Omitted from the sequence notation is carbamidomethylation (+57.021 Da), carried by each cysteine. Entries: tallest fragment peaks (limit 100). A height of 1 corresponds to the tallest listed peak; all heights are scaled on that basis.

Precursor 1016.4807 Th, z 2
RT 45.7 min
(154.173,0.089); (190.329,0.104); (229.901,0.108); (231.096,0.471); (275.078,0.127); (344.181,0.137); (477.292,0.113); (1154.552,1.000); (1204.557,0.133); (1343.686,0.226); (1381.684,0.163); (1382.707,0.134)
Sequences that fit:
* TEIFCGGLPYSTTESELK, weak
Measured neutral mass: 2030.947 Da
Identified fragments:
| m/z | ion |
|---|---|
| 1154.552 | y(10) |
| 1381.684 | y(13) |
| 231.096 | b(2) |
| 344.181 | b(3) |

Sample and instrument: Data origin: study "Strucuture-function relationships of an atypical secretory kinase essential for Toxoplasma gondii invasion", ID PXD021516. Species sampled: Toxoplasma gondii GT1. RON4 immunoprecipitate run into SDS-PAGE gel, in-gel trypsin digestion, nanoLC (Easy nLC 1000, C18) on Q Exactive Plus Orbitrap. Cleavage enzyme: trypsin. The instrument in this experiment was Q Exactive Plus.